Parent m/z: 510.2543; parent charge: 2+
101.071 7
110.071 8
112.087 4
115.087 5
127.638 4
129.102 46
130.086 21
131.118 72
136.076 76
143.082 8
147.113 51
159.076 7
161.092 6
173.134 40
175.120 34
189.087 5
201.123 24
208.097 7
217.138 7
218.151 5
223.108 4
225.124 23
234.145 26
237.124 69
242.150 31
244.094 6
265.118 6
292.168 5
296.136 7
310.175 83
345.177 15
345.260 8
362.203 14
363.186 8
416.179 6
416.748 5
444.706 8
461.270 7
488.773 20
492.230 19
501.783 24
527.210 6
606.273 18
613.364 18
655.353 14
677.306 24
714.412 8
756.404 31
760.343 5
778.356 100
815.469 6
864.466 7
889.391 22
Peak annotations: y1 +K 147.113 | y2 +S 234.145 | y3 +E 363.186 | y4 +E 492.230 | y5 +N 606.273 | y6 +A 677.306 | y7 +T 778.356 | b2 +LQ 242.150 | y1-H2O 129.102 | y1-NH3 130.086 | y3-H2O 345.177 | y7-H2O 760.343 | y8-NH3 889.391 | y8-H2O(2+) 444.706 | b2-NH3 225.124 | internal TANE 416.179 | imm. Q 101.071
Assignment: LQTANEESK
Certainty: secure
Competing matches: none
Molecular formula: C41H70N12O18
Monoisotopic mass: 1018.4931 Da
Mass error: +0.9 ppm
Explained intensity: 39%
Backbone bonds with an ion: 7 of 8
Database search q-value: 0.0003
Observed mass: 1018.494 Da
Residues the ladder does not order: L1-Q2

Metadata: The protease used was trypsin. The instrument used was Q Exactive.